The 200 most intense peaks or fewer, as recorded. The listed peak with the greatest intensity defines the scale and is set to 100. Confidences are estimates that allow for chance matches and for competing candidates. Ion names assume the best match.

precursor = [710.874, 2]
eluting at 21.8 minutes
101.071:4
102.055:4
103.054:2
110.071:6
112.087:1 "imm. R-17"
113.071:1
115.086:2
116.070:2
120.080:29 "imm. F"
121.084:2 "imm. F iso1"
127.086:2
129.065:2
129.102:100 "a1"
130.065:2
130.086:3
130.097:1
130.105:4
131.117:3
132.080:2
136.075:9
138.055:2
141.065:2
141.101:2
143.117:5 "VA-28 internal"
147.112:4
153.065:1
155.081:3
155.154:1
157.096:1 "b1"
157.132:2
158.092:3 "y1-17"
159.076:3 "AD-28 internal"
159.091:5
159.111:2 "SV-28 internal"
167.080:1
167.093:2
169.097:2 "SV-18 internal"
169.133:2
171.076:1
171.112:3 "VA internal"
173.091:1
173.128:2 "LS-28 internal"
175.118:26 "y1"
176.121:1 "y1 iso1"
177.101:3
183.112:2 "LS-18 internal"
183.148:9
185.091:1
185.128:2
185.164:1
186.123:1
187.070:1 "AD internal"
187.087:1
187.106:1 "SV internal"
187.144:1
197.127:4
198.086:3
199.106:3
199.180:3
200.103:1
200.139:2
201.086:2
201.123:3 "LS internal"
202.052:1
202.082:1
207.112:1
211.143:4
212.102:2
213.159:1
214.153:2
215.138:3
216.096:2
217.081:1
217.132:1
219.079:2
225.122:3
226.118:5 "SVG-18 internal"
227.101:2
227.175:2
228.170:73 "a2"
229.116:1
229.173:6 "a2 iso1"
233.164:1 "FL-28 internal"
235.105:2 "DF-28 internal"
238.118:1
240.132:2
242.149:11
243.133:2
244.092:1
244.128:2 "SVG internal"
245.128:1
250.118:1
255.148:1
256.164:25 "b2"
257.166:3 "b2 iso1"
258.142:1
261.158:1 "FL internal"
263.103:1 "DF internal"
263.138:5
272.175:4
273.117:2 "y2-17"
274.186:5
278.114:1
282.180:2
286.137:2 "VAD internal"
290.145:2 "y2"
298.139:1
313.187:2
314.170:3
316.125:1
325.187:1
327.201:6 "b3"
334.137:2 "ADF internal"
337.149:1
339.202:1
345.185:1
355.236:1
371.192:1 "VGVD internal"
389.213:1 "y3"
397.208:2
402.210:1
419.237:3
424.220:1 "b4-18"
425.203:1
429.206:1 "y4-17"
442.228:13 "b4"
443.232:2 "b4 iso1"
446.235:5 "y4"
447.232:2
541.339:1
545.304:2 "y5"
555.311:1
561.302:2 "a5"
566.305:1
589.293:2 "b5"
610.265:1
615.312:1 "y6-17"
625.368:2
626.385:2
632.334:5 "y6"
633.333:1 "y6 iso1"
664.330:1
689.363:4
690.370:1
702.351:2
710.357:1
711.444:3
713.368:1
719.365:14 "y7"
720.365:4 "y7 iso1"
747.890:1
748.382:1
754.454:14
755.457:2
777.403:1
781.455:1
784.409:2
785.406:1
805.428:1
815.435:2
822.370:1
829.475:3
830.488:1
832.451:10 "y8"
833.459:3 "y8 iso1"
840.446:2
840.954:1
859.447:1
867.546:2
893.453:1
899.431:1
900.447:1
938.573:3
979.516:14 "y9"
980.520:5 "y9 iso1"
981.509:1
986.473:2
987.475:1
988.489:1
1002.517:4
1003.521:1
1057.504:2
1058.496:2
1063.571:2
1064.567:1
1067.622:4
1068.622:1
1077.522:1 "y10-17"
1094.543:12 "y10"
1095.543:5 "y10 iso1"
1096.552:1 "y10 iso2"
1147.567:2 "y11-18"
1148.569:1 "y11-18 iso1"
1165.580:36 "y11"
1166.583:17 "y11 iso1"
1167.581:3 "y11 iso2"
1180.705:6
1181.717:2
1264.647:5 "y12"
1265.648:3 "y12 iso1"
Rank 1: (cam)-VVADFLSSVGVDR
Reliability: 0.85
Lower-ranked matches: none
Elemental formula: C62H101N17O21
Share of listed intensity explained: 62%
Cleavages seen: 12 of 12
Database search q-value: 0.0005
Precursor neutral mass: 1419.733 Da
Residues the ladder does not order: none

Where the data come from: Proteolytic enzyme: trypsin. Fragmentation: HCD; instrument: Q Exactive HF.